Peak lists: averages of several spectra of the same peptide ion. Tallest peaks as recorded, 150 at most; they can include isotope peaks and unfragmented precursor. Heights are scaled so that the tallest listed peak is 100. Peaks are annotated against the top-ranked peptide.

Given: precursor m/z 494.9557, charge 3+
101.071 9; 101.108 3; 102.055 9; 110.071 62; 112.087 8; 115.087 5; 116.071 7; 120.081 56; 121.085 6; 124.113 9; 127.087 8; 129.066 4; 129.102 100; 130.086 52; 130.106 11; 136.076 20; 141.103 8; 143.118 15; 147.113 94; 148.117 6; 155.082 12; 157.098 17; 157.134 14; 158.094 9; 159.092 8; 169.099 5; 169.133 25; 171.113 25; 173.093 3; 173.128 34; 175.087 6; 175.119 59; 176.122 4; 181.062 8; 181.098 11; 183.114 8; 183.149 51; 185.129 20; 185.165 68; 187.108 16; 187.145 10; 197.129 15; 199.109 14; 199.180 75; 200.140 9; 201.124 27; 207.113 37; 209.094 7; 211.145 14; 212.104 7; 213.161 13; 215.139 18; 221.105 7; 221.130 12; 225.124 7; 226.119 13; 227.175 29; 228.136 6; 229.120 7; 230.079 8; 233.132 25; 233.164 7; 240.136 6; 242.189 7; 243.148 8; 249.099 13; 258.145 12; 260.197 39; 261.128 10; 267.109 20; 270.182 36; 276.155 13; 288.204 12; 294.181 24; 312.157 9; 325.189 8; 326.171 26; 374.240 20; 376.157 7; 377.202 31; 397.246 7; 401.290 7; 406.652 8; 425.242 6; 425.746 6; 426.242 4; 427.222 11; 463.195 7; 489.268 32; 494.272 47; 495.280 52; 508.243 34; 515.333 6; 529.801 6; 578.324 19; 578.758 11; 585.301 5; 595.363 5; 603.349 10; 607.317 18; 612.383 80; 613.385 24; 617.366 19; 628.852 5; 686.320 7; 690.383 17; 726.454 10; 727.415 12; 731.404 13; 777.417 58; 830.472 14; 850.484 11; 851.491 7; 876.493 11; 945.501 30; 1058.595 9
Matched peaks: y1 +K (147.11), y2 +I (260.20), y3 +N (374.24), y4 +N[+0.9840] (489.27), y5 +K (617.37), y6 +N (731.40), y7 +V (830.47), y8 +D (945.50), y9 +I (1058.60), y9++ (529.80), y10++ +P (578.32), y11++ +T (628.85), b2 +LL (227.18), y1-H2O (129.10), y1-NH3 (130.09), y2-H2O (242.19), a2 (199.18), internal PID (326.17), internal PIDV (425.24), internal TPID (427.22), imm(K) (101.11), y1-H2O M+1 (130.11), y1 M+1 (148.12), internal PIDV M+1 (426.24)
ID: LLTPIDVNKN[+0.9840]NIK (confidence 0.80); alternatively LLTPIDVNKNN[+0.9840]IK (confidence 0.20)
These differ only in where the modification sits.
Protein: D-xylose-binding periplasmic protein (xylF, P37387)
Organism: Escherichia coli

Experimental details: Organism: Escherichia coli. Fragmentation | HCD.